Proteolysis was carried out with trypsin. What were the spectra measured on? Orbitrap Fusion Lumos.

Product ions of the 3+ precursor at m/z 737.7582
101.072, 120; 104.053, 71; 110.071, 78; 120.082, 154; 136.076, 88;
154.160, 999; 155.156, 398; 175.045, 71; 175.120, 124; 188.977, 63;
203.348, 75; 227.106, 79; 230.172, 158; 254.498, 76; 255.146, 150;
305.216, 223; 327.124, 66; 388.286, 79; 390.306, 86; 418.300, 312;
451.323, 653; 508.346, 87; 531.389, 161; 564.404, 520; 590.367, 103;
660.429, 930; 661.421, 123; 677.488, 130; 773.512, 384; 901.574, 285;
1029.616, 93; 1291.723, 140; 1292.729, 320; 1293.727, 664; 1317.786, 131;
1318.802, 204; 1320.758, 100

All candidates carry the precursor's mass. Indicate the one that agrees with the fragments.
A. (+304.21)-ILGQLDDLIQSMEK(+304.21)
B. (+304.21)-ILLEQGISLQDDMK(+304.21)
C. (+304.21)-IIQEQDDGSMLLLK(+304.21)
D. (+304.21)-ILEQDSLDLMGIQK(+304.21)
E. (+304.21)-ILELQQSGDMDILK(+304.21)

Answer: E

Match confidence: 99%
Annotation: 101.072 (Q immonium) | 104.053 (M immonium) | 305.216 (tag ion) | 390.306 (a1) | 418.300 (b1) | 451.323 (y1) | 531.389 (b2) | 564.404 (y2) | 660.429 (b3) | 677.488 (y3) | 773.512 (b4) | 901.574 (b5) | 1029.616 (b6)